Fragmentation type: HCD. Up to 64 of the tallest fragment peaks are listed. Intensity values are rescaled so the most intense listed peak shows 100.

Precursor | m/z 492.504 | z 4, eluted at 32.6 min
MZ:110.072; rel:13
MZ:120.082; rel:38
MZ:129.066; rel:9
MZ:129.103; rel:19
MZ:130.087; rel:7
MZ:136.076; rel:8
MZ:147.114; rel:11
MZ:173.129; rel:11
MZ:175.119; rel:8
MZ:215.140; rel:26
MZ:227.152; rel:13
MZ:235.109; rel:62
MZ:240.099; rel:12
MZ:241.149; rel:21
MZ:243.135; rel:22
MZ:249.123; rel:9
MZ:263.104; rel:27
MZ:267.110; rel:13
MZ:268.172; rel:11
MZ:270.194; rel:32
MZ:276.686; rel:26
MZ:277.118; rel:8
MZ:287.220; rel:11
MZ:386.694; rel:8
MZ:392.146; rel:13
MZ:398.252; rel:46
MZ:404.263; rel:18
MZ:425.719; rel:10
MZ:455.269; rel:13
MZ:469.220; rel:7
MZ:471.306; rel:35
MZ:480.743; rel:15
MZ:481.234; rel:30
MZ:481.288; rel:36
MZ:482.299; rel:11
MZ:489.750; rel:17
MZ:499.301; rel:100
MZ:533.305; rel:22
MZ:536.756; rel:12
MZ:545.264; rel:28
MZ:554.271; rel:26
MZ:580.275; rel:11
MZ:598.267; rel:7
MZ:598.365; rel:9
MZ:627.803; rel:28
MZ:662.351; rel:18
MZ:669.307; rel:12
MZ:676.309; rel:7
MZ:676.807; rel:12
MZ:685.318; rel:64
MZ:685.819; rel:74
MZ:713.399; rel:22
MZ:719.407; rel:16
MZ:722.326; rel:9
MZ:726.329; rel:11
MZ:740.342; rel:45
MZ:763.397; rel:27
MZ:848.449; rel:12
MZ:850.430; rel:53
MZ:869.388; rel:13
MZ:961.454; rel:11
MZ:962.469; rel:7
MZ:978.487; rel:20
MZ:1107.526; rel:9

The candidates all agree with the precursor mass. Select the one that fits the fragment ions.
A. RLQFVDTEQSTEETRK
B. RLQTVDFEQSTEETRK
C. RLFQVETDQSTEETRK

B fits best. Matched b and y ions per candidate: 13 for A, 18 for B and 10 for C.

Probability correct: 99%
Explained peaks: b4 499.30, y11++ isotope 685.82, y11++ 685.32, internal-DF-CO 235.11, y7 850.43, b3 398.25, immonium F 120.08, b4-H2O 481.29, a4 471.31, b2 270.19, y8-NH3++ 481.23, y9-H2O++ 545.26, y10++ 627.80, internal-DF 263.10, y6 763.40, y9++ 554.27, y4 533.31, b6 713.40, b4-H2O++ 241.15, y8 978.49, y1-H2O 129.10, y5 662.35, y3 404.26, y8++ 489.75, y8-H2O++ 480.74, internal-DFE 392.15, y11-NH3++ 676.81, y1 147.11, y8-NH3 961.45, y7++ 425.72, y9 1107.53, internal-FE-CO 249.12, b5 598.37, internal-FE 277.12, y1-NH3 130.09, y11-H2O++ 676.31